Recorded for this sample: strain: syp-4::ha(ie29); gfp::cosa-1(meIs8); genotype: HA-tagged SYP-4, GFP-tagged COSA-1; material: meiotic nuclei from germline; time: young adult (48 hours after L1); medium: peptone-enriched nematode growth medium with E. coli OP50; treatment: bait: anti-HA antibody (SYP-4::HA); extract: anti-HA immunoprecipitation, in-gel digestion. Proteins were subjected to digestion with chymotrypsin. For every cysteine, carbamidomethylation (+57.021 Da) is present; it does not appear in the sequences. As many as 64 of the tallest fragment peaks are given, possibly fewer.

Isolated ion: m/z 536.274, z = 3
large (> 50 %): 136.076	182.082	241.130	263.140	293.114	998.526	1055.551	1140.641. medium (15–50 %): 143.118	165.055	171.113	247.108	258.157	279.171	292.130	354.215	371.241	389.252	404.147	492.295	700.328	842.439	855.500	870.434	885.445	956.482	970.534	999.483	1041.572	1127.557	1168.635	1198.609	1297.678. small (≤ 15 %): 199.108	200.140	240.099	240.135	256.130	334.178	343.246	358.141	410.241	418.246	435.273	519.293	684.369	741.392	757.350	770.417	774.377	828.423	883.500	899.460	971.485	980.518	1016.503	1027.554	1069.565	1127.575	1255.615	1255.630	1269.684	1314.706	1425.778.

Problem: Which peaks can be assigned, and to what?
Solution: 136.076 (Y immonium), 143.118 (a2), 171.113 (b2), 182.082 (y1), 292.130 (y2-H2O), 293.114 (y2-NH3), 410.241 (b4-H2O), 770.417 (b7), 883.500 (b8), 970.534 (a9), 980.518 (b9-H2O), 998.526 (b9), 1027.554 (a10), 1055.551 (b10), 1140.641 (a11), 1168.635 (b11), 1269.684 (a12), 1297.678 (b12)

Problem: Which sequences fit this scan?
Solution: VAKEADRIDGIEQY (0.99)

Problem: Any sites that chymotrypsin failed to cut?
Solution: No missed sites.

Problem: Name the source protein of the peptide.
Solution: T-complex protein 1 subunit epsilon (cct-5, P47209), residues 432 to 445.

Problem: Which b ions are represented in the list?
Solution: b2, b7, b8, b9, b10, b11 and b12.